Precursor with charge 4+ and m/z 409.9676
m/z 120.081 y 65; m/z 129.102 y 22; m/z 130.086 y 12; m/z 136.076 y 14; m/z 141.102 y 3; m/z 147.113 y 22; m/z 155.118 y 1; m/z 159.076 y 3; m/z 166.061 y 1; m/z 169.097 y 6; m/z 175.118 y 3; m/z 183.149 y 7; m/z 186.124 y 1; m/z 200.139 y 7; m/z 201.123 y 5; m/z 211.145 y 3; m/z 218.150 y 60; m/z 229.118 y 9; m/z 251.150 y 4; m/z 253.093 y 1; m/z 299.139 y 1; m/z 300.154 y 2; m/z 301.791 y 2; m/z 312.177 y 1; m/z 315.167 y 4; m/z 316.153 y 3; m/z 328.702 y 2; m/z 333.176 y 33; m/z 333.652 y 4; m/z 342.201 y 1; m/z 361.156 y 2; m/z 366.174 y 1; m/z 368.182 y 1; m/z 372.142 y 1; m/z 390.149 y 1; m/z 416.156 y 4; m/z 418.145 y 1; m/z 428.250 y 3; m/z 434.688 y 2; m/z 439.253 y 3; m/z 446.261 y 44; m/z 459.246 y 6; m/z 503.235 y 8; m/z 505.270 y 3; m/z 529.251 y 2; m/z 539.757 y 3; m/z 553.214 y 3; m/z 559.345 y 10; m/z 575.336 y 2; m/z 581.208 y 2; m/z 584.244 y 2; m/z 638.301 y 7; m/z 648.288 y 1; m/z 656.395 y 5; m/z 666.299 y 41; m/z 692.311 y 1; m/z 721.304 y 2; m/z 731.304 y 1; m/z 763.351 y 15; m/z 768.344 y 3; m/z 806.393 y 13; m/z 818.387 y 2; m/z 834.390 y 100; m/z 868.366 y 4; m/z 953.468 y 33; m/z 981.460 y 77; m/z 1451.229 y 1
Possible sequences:
- LHDHYPAFPLIDAK, 0.99
Modified residues: none
Precursor mass error: +0.2 ppm
Share of listed intensity explained: 93%
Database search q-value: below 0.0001
Protein's organism: Sordaria macrospora
Neutral mass: 1635.841 Da
Order not shown by the fragments: L1-H2
Peak labels:
b7	834.390
b8	981.460
immonium F	120.081
y2	218.150
y4	446.261
b5	666.299
a8	953.468
y3	333.176
y1	147.113
y1-H2O	129.102
b6	763.351
immonium Y	136.076
a7	806.393
y1-NH3	130.086
y5	559.345
int(ID)	229.118
b4	503.235
y2-H2O	200.139
int(PL-CO)	183.149
a5	638.301
int(PA)	169.097
y6	656.395
y2-NH3	201.123
int(DHY)	416.156
b5^2+	333.652
y3-H2O	315.167
b2	251.150
b9^2+	539.757
y3-NH3	316.153
int(PA-CO)	141.102
int(HDHY)	553.214
int(PL)	211.145
int(PLID)	439.253
y4-H2O	428.250
int(IDA)	300.154
y6^2+	328.702
int(LID)	342.201
b3	366.174
int(HDH)	390.149
int(HD)	253.093
b5-H2O	648.288

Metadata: The sample under study is from Sordaria macrospora. Conditions of this sample: strain: R19027 (wild type); genotype: wild type; genome: PRJNA391581; material: mycelium; time: 7 days; medium: BMM liquid medium; method: trypsin digestion, pH 8. Digestion protease: trypsin.